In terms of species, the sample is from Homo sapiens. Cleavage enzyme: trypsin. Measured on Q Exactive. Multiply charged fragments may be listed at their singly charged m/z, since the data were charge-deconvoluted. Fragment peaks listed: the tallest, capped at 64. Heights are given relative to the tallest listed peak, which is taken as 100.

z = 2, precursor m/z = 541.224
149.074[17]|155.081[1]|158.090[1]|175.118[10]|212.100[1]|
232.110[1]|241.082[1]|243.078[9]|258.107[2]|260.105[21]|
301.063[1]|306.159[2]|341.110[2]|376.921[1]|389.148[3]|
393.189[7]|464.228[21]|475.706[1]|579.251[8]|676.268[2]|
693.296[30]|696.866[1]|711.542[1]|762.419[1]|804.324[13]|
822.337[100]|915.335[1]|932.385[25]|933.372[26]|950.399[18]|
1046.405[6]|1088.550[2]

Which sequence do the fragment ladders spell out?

Precursor: m/z 541.224; charge: 2+; neutral mass: 1080.433 Da.

y series, C-terminal end first, starting from the mass of water plus a proton (19.018):
y1 175.118: +156.100 = R
y2 306.159: +131.041 = M
y3 393.189: +87.030 = S
y4 464.228: +71.039 = A
y5 579.251: +115.023 = D
y6 693.296: +114.045 = N
y7 822.337: +129.041 = E
y8 950.399: +128.062 = Q
Mass difference, last y ion to MH+: 131.04 = M

b ladder, starting at 1.007 for a proton, read from the N-terminus:
b2 260.105: +259.098 = a gap that may be C + R, or M + Q (this step gives no order)
b3 389.148: +129.043 = E

Match = MQENDASMR, mass (calc.) = 1080.433 Da.

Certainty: secure, 99%
Labelled peaks: 175.12 = y1, 306.16 = y2, 393.19 = y3, 464.23 = y4, 579.25 = y5, 693.30 = y6, 822.34 = y7, 950.40 = y8, 475.71 = y8^2, 260.11 = b2, 389.15 = b3, 158.09 = y1-17, 676.27 = y6-17, 804.32 = y7-18, 932.39 = y8-18, 933.37 = y8-17, 243.08 = b2-17, 232.11 = a2, 258.11 = int. QE